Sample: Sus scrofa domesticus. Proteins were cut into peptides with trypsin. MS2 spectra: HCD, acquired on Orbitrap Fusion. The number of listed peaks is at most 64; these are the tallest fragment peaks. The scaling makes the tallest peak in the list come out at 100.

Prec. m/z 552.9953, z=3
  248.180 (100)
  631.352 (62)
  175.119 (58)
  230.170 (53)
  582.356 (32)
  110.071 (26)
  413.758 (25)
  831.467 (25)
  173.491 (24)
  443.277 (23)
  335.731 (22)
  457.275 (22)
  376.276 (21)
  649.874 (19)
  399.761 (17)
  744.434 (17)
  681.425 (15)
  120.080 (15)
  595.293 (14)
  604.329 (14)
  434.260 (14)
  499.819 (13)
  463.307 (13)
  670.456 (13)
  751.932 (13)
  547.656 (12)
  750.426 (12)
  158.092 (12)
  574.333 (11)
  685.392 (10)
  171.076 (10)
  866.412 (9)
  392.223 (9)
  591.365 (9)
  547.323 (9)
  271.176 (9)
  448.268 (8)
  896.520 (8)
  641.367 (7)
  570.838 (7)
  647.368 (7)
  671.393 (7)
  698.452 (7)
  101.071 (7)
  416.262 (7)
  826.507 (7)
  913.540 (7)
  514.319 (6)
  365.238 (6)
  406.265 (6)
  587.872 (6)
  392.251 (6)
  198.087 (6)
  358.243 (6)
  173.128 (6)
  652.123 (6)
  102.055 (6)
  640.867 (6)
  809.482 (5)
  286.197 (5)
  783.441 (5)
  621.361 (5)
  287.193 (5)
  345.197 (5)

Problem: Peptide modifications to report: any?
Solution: Yes, record a TMT 6/10/11-plex tag on the N-terminus.

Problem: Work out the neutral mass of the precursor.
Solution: 1655.964 Da [(m/z − 1.00728) × 3].

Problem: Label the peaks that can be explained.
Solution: 101.071 [imm Q], 158.092 [y(1)-NH3+], 175.119 [y(1)+], 230.170 [intact tag], 271.176 [y(2)-NH3+], 413.758 [b(6)++], 416.262 [y(4)+], 448.268 [b(7)-H2O++], 457.275 [b(7)++], 547.323 [p-NH3+++], 547.656 [p-NH3+++ 13C], 570.838 [b(10)++], 574.333 [y(6)+], 582.356 [b(4)-NH3+], 621.361 [b(11)++], 631.352 [y(7)+], 640.867 [b(12)-H2O++], 641.367 [b(12)-H2O++ 13C], 649.874 [b(12)++], 670.456 [a(5)+], 681.425 [b(5)-NH3+], 685.392 [b(13)++], 698.452 [b(5)+], 744.434 [y(8)+], 809.482 [b(6)-NH3+], 826.507 [b(6)+], 831.467 [y(9)+], 896.520 [b(7)-NH3+], 913.540 [b(7)+]

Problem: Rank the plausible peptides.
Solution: {"[TMT6plex]-RVGGVQSLGGTGALR": 0.99}

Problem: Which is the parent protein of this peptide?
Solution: Aspartate aminotransferase, cytoplasmic (GOT1, P00503), residues 100 to 114; the same sequence is also encoded elsewhere (other genes: 2).

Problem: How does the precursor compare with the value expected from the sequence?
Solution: +0.4 ppm, based on a calculated m/z of 552.9951.

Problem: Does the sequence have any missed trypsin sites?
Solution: Yes, 1: after R1.